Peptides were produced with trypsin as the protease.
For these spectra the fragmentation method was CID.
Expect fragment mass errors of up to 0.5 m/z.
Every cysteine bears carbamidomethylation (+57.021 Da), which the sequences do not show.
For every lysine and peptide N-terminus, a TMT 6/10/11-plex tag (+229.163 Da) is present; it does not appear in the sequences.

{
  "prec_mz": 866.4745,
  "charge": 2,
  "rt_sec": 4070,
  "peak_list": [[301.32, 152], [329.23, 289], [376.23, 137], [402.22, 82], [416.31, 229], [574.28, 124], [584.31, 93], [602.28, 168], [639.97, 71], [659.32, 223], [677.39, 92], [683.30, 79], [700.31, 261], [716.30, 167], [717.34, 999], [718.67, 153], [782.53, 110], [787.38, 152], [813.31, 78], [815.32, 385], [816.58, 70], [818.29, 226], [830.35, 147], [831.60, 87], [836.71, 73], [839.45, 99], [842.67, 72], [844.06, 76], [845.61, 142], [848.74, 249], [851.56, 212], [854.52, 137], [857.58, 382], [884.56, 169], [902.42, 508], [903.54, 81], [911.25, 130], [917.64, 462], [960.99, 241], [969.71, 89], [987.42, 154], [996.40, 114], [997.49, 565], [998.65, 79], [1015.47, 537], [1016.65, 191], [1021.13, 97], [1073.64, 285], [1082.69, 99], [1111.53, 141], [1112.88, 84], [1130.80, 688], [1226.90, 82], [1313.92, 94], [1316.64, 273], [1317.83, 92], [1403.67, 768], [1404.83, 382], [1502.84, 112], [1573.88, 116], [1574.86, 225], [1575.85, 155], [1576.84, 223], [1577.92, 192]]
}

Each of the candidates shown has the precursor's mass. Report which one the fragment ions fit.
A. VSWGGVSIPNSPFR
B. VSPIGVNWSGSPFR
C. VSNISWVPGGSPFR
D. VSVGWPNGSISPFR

VSWGGVSIPNSPFR, option A. Matched b and y ions by option: 18 for A, 11 for B, 12 for C and 8 for D.

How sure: very high, 99%
What each peak is: y6 (717.34); y13 (1403.67); y11 (1130.80); b8-H2O (997.49); b8 (1015.47); b7 (902.42); y8 (917.64); b6 (815.32); y13 iso1 (1404.83); precursor-H2O 2+ (857.58); b1 (329.23); y10 (1073.64); y12 (1316.64); y6-NH3 (700.31); b2 (416.31); b4 (659.32); b7-H2O (884.56); b3 (602.28); b5 (716.30); a6 (787.38); a1 (301.32); y7 (830.35); a3 (574.28); b3-H2O (584.31); y12 iso1 (1317.83); y3-NH3 (402.22); b7 iso1 (903.54); y7-NH3 (813.31)